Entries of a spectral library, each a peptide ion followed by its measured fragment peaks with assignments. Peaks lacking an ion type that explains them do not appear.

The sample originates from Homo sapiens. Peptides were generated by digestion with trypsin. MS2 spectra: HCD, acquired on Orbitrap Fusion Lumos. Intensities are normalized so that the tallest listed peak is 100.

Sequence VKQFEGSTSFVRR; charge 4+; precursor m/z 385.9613
158.0922;3% y1-NH3
175.1187;28% y1
289.1815;4% y4++
314.1931;3% y2-NH3
332.6977;13% y5++
356.2286;5% b3
383.2216;19% y6++
413.2617;4% y3-NH3
426.7376;19% y7++
446.2430;12% y8-H2O++
455.2482;100% y8++
481.2560;8% y12+++
503.2975;4% b4
510.7642;29% y9-H2O++
519.7694;19% y9++
533.2715;4% KQFE internal
593.3035;30% y10++
647.3615;11% y5-NH3
648.3276;9% y11-H2O++
648.8214;13% y11-NH3++
657.3327;21% y11++
Confidence: very high

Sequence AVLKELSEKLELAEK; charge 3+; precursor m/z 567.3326
143.1178;85% a2
147.1126;24% y1
171.1126;41% b2
242.1859;14% LK internal
258.1445;11% y2-H2O
276.1550;10% y2
284.1965;14% b3
347.1921;12% y3
371.2285;11% b7++
415.7522;8% y7++
460.2759;14% y4
510.6305;23% y13+++
510.9648;32% y13+++ 13C
523.7892;8% y9++
541.3339;9% b5
543.6531;14% y14+++
543.9874;19% y14+++ 13C
561.6614;12% prec-NH3+++
580.3314;10% y10++
589.3184;22% y5
635.8469;9% y11-H2O++
644.8524;21% y11++
645.3539;23% y11++ 13C
700.3871;11% y12-NH3++
702.4019;39% y6
708.8992;51% y12++
765.4416;86% y13++
765.9430;100% y13++ 13C
830.4968;11% y7
870.4907;10% b8
1046.5707;12% y9
1288.6960;13% y11
Confidence: very high